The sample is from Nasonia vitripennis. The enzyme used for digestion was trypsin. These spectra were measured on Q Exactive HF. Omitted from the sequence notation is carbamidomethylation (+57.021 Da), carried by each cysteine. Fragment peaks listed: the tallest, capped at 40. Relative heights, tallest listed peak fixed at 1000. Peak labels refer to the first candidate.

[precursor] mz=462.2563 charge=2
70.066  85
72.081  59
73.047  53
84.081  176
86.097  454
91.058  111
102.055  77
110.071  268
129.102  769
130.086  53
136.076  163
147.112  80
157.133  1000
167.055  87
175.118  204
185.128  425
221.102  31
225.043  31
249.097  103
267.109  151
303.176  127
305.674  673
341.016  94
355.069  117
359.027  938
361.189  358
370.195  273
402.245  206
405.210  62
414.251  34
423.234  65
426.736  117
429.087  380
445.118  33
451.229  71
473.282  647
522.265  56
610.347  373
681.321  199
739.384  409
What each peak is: 175.118: y1 +R; 303.176: y2 +Q; 402.245: y3 +V; 473.282: y4 +A; 610.347: y5 +H; 305.674: y5++; 739.384: y6 +E; 370.195: y6++; 426.736: y7++ +I; 185.128: b2 +AI; 451.229: b4 +EH; 522.265: b5 +A; 361.189: y6-H2O++; 157.133: a2; 423.234: a4; 249.097: internal-EH-H2O; 267.109: internal-EH; 72.081: imm. V; 86.097: imm. L/I; 102.055: imm. E; 110.071: imm. H
Peptide call: AIEHAVQR
Confidence: very high
Chemical formula: C39H66N14O12
Mass error: -0.5 ppm
Share of listed intensity explained: 64%
Backbone bonds with an ion: 7 of 7
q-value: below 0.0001
Protein's organism: Nasonia vitripennis
Measured neutral mass: 922.498 Da
Order not fixed by the main ion series: none